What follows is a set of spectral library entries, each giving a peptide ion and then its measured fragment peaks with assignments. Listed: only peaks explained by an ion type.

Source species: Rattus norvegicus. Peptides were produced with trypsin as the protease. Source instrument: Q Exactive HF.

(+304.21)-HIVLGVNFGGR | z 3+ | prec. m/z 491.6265
peak 110.071 / 9 "immonium H"
peak 112.087 / 1 "immonium R-NH3"
peak 120.081 / 7 "immonium F"
peak 157.097 / 1 "int GV"
peak 158.092 / 4 "y(1)-NH3+"
peak 175.119 / 6 "y(1)+"
peak 185.165 / 4 "int IV-CO"
peak 213.159 / 2 "int IV"
peak 214.119 / 1 "int VN"
peak 215.114 / 1 "y(2)-NH3+"
peak 221.640 / 17 "b(1)++"
peak 234.123 / 2 "int NF-CO"
peak 262.118 / 3 "int NF"
peak 270.181 / 2 "int VLG"
peak 289.162 / 4 "y(3)+"
peak 305.214 / 6 "tag ion"
peak 414.278 / 14 "a(1)+"
peak 419.203 / 3 "y(4)-NH3+"
peak 436.230 / 6 "y(4)+"
peak 442.273 / 100 "b(1)+"
peak 527.362 / 9 "a(2)+"
peak 533.246 / 6 "y(5)-NH3+"
peak 550.273 / 15 "y(5)+"
peak 555.357 / 41 "b(2)+"
peak 626.430 / 8 "a(3)+"
peak 649.341 / 8 "y(6)+"
peak 654.425 / 14 "b(3)+"
peak 689.336 / 3 "y(7)-NH3+"
peak 706.363 / 50 "y(7)+"
peak 767.509 / 2 "b(4)+"
peak 802.421 / 4 "y(8)-NH3+"
peak 819.446 / 51 "y(8)+"
peak 824.532 / 5 "b(5)+"
peak 918.514 / 16 "y(9)+"
peak 1031.599 / 2 "y(10)+"
Est. probability: 0.99

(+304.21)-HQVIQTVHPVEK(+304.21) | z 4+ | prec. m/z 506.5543
peak 110.071 / 100 "immonium H"
peak 169.133 / 21 "int PV-CO"
peak 197.128 / 8 "int PV"
peak 212.103 / 5 "int QT-H2O"
peak 221.640 / 10 "b(1)++"
peak 230.114 / 3 "int QT"
peak 235.119 / 5 "int HP"
peak 242.150 / 5 "int IQ"
peak 305.214 / 14 "tag ion"
peak 325.187 / 6 "int IQT-H2O"
peak 338.182 / 4 "int TVH"
peak 343.198 / 4 "int IQT"
peak 414.278 / 16 "a(1)+"
peak 442.273 / 66 "b(1)+"
peak 451.320 / 24 "y(1)+"
peak 542.337 / 16 "a(2)+"
peak 547.323 / 3 "b(7)-NH3++"
peak 562.352 / 7 "y(2)-H2O+"
peak 570.331 / 90 "b(2)+"
peak 580.362 / 46 "y(2)+"
peak 641.405 / 19 "a(3)+"
peak 669.400 / 46 "b(3)+"
peak 679.431 / 25 "y(3)+"
peak 776.483 / 94 "y(4)+"
peak 782.484 / 21 "b(4)+"
peak 893.515 / 3 "b(5)-NH3+"
peak 895.531 / 16 "y(5)-H2O+"
peak 910.541 / 13 "b(5)+"
peak 913.542 / 18 "y(5)+"
peak 993.579 / 32 "b(6)-H2O+"
peak 1011.592 / 9 "b(6)+"
peak 1092.647 / 5 "b(7)-H2O+"
peak 1110.659 / 4 "b(7)+"
peak 1113.659 / 4 "y(7)+"
peak 1224.694 / 12 "y(8)-NH3+"
peak 1241.716 / 5 "y(8)+"
peak 1247.720 / 3 "b(8)+"
peak 1354.798 / 12 "y(9)+"
peak 1453.870 / 4 "y(10)+"
Est. probability: 0.99

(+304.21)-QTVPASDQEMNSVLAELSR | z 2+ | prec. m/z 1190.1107
peak 175.119 / 5 "y(1)+"
peak 305.214 / 6 "tag ion"
peak 375.235 / 6 "y(3)+"
peak 405.278 / 5 "a(1)+"
peak 433.273 / 25 "b(1)+"
peak 504.277 / 3 "y(4)+"
peak 506.325 / 4 "a(2)+"
peak 516.310 / 6 "b(2)-H2O+"
peak 534.320 / 41 "b(2)+"
peak 575.314 / 5 "y(5)+"
peak 605.394 / 18 "a(3)+"
peak 615.378 / 14 "b(3)-H2O+"
peak 628.257 / 2 "int PASDQE"
peak 633.389 / 59 "b(3)+"
peak 688.399 / 7 "y(6)+"
peak 787.467 / 3 "y(7)+"
peak 801.479 / 5 "b(5)+"
peak 874.498 / 5 "y(8)+"
peak 888.509 / 3 "b(6)+"
peak 971.518 / 2 "y(9)-NH3+"
peak 988.542 / 5 "y(9)+"
peak 1003.537 / 8 "b(7)+"
peak 1119.582 / 11 "y(10)+"
peak 1131.595 / 2 "b(8)+"
peak 1248.626 / 4 "y(11)+"
peak 1260.639 / 6 "b(9)+"
peak 1358.674 / 2 "y(12)-H2O+"
peak 1359.659 / 6 "y(12)-NH3+"
peak 1376.683 / 34 "y(12)+"
peak 1391.679 / 2 "b(10)+"
peak 1491.711 / 6 "y(13)+"
peak 1505.722 / 2 "b(11)+"
peak 1574.741 / 3 "b(12)-H2O+"
peak 1578.742 / 9 "y(14)+"
peak 1592.753 / 4 "b(12)+"
peak 1649.779 / 6 "y(15)+"
peak 1728.820 / 4 "y(16)-H2O+"
peak 1746.832 / 100 "y(16)+"
peak 1845.900 / 8 "y(17)+"
peak 1946.948 / 12 "y(18)+"
Est. probability: 0.99